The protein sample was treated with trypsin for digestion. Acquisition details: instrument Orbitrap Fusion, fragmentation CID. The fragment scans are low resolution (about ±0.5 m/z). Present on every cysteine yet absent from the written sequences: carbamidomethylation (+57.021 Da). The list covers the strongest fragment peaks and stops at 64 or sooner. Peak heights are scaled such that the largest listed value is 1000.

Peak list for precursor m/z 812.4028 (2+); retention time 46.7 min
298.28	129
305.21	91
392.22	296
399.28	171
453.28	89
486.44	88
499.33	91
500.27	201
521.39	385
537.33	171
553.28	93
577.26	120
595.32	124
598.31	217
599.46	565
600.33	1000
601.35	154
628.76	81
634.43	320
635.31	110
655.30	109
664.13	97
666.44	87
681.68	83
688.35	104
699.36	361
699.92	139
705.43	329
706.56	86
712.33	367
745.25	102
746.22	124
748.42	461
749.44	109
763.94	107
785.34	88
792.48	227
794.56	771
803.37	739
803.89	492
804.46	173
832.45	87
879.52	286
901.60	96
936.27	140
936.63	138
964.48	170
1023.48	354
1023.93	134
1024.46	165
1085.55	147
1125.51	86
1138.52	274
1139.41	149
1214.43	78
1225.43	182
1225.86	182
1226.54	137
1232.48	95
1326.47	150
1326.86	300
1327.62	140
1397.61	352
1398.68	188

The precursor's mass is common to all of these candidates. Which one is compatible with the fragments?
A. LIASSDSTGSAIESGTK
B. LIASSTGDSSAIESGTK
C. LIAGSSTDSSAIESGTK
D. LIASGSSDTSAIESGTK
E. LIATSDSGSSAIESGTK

The answer is E. b and y ions matched in the spectrum: 14 for A, 16 for B, 16 for C, 13 for D and 23 for E.

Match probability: 99%
Peaks accounted for:
| m/z | ion |
|---|---|
| 803.37 | parent-H2O 2+ |
| 521.39 | y5 |
| 699.36 | y15 2+ |
| 1023.48 | y11 |
| 1397.61 | y15 |
| 705.43 | y7 |
| 634.43 | y6 |
| 1326.86 | y14 |
| 392.22 | y4 |
| 879.52 | y9 |
| 1138.52 | y12 |
| 792.48 | y8 |
| 1398.68 | y15 isotope |
| 1225.43 | y13 |
| 399.28 | b4 |
| 1139.41 | y12 isotope |
| 1085.55 | b12-H2O |
| 936.63 | y10 |
| 298.28 | b3 |
| 635.31 | y6 isotope |
| 688.35 | b7 |
| 745.25 | b8 |
| 664.13 | y14 2+ |
| 901.60 | b10-H2O |
| 1232.48 | b13 |
| 305.21 | y3 |
| 486.44 | b5 |
| 832.45 | b9 |
| 706.56 | y7 isotope |
| 1214.43 | b13-H2O |